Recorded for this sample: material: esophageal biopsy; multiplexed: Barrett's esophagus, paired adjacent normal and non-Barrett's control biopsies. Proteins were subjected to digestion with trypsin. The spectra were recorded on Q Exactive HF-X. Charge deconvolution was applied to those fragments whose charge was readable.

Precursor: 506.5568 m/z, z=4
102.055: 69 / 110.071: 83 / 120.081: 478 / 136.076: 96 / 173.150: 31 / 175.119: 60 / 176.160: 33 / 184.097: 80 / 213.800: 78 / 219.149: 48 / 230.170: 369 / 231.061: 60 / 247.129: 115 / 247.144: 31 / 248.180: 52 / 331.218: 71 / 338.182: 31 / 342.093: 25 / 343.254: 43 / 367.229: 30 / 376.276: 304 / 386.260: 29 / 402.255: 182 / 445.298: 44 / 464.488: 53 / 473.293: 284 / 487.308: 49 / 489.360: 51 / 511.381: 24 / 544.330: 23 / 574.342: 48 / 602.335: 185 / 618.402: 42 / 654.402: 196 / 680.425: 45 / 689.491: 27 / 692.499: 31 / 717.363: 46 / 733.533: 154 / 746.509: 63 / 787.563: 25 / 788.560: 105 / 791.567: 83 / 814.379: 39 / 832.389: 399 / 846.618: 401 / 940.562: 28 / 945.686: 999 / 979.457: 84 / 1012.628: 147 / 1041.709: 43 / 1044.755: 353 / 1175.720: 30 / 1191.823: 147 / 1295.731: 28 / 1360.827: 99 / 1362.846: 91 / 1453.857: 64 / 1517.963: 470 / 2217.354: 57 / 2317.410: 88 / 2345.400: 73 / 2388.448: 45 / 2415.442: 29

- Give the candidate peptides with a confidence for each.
  [+229.1629]-TAAEN[+0.9840]DFVVLK[+229.1629]K[+229.1629] (prob. 99%)

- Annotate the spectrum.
  * 945.686 = y4
* 120.081 = immonium F
* 846.618 = y3
* 832.389 = b6
* 230.170 = tag ion
* 1044.755 = y5
* 376.276 = y1
* 473.293 = b3
* 602.335 = b4
* 402.255 = b2
* 733.533 = y2
* 1191.823 = y6
* 979.457 = b7
* 331.218 = b1
* 102.055 = immonium E
* 231.061 = internal N[+0.9840]D
* 219.149 = internal FV-28
* 574.342 = a4
* 717.363 = b5
* 445.298 = a3
* 814.379 = b6-18
* 247.144 = internal FV

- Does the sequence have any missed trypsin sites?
  Count: 1. Location: after K11.

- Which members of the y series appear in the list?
  y1, y2, y3, y4, y5 and y6.

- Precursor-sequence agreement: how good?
  Calculated m/z 506.5565 implies an error of +0.6 ppm.

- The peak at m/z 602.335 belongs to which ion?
  The ion observed at m/z 602.335 is b4. It represents the first 4 residues (TAAE), charge 1+.